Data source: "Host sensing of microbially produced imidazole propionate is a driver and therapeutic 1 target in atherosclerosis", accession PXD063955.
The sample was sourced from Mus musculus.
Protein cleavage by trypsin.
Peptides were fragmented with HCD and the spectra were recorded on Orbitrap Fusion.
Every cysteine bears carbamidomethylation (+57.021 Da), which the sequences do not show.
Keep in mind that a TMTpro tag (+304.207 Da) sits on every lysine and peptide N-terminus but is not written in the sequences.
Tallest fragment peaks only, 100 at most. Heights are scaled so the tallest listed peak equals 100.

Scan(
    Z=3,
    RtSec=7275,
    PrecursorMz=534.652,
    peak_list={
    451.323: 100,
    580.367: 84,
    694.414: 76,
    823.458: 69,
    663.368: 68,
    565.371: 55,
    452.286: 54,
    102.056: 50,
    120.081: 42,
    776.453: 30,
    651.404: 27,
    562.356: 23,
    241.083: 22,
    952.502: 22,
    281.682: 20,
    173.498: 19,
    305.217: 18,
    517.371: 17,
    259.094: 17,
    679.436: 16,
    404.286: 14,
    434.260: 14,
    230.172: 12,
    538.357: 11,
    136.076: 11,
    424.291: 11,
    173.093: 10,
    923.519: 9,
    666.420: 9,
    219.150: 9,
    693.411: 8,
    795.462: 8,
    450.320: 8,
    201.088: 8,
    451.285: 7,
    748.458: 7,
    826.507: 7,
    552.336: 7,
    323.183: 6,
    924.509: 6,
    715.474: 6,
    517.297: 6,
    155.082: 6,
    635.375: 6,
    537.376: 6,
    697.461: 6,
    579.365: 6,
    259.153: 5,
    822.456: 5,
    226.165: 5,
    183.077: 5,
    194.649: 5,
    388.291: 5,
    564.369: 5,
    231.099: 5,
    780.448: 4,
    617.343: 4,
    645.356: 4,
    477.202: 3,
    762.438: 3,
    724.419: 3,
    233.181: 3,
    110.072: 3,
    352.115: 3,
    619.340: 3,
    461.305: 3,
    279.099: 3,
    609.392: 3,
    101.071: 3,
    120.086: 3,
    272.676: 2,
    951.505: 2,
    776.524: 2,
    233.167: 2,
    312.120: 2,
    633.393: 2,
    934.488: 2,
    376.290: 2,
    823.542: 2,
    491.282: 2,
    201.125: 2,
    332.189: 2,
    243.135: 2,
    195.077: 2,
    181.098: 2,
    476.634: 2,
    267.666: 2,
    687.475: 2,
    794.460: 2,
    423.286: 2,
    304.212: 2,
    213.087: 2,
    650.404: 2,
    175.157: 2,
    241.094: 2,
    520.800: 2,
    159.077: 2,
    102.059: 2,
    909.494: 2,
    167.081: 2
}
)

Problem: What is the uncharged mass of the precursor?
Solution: Take the m/z, subtract 1.00728, multiply what remains by 3, and you get 1600.934 Da.

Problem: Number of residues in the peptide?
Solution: Peptide length = 8 residues.

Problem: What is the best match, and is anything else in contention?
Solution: ETQIFVEK [0.99]

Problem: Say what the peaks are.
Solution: 451.323 (y1) | 580.367 (y2) | 663.368 (b3) | 102.056 (Imm-E) | 120.081 (Imm-F) | 776.453 (b4) | 562.356 (y2-H2O) | 281.682 (y2-H2O++) | 305.217 (tag ion) | 679.436 (y3) | 434.260 (b1) | 923.519 (b5) | 748.458 (a4) | 826.507 (y4) | 517.297 (b2-H2O) | 635.375 (a3) | 226.165 (y1++) | 645.356 (b3-H2O) | 101.071 (Imm-Q)

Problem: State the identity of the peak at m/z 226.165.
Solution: That's y1++ at m/z 226.165, in other words the last residue (K), charge 2+.

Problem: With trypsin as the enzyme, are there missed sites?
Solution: No missed cleavages.

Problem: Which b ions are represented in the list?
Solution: b1, b3, b4 and b5.

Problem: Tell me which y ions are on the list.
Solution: y1, y2, y3 and y4.